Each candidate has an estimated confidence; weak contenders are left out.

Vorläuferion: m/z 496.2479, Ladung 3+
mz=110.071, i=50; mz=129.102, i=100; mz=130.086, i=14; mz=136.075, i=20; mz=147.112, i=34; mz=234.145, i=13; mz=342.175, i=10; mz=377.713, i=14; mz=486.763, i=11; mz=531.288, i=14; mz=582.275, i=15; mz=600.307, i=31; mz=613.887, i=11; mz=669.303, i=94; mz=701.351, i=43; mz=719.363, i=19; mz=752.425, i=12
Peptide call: RSSISSTVSSSSSSK
Match confidence: fairly confident
Other contenders: none
Chemical formula: C57H103N19O27; Bond coverage: 6 of 14; From protein: Serine/threonine-protein kinase Haspin homolog ALK1 (ALK1, P43633); Species: Saccharomyces cerevisiae; Observed mass: 1485.722 Da
Peaks accounted for: y1-H2O at 129.102, y7 at 669.303, b7-H2O at 701.351, y1 at 147.112, b6-H2O at 600.307, b7 at 719.363, y6 at 582.275, b5 at 531.288, y1-NH3 at 130.086, y2 at 234.145

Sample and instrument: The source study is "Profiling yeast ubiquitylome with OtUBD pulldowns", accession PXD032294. Species sampled: Saccharomyces cerevisiae. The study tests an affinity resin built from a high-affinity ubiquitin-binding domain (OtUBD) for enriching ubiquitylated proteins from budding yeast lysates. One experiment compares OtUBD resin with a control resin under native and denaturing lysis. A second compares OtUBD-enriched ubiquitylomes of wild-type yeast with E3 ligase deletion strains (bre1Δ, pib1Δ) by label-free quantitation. Conditions of this sample: material: whole cell lysate, affinity pulldown eluate; medium: YPD; time: mid-exponential phase. The protease here was trypsin. The measurements were made on Q Exactive.